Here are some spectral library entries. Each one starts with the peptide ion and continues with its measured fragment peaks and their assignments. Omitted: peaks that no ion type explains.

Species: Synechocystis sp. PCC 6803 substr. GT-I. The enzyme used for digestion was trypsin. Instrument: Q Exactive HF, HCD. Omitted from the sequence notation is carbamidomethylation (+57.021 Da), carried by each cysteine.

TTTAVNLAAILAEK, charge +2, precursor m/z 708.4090
129.103	10	y1-H2O+
130.087	26	y1-NH3+
145.097	6	internal-TA-CO
147.113	11	y1+
155.082	4	internal-TA-H2O
171.113	5	internal-AV
173.092	22	internal-TA
175.108	35	a2+
185.092	32	b2-H2O+
203.103	44	b2+
214.119	12	internal-VN
228.135	4	internal-NL
254.149	4	internal-TAV-H2O
258.145	6	y2-H2O+
272.161	10	internal-TAV
276.156	11	y2+
286.140	52	b3-H2O+
304.150	5	b3+
327.203	4	internal-VNL
347.193	30	y3+
357.177	45	b4-H2O+
370.210	12	internal-NLAA
375.188	25	b4+
386.205	6	internal-TAVN
446.263	5	a5+
456.247	6	b5-H2O+
460.278	34	y4+
474.256	11	b5+
573.360	23	y5+
598.356	11	y12-H2O++
644.399	38	y6+
715.436	69	y7+
828.518	36	y8+
942.563	100	y9+
1041.632	52	y10+
1112.670	35	y11+
1213.714	39	y12+
Estimated confidence: 99%

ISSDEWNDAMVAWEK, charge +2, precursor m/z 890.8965
129.102	11	y1-H2O+
130.086	10	y1-NH3+
147.113	24	y1+
159.092	39	imm. W
173.129	24	a2+
183.113	5	b2-H2O+
201.124	31	b2+
203.067	12	internal-SD
245.076	14	internal-DE
258.124	10	internal-AW
258.145	25	y2-H2O+
270.145	13	b3-H2O+
272.087	10	internal-SSD-H2O
276.156	26	y2+
290.098	12	internal-SSD
316.129	10	internal-EW
332.108	15	internal-SDE
385.172	8	b4-H2O+
403.183	12	b4+
419.142	31	internal-SSDE
431.155	7	internal-DEW
462.234	54	y3+
532.226	12	b5+
533.272	80	y4+
632.340	38	y5+
763.381	32	y6+
834.420	42	y7+
949.445	40	y8+
1063.489	100	y9+
1249.568	70	y10+
1378.615	21	y11+
1493.633	18	y12+
1580.676	16	y13+
1667.700	21	y14+
Estimated confidence: 99%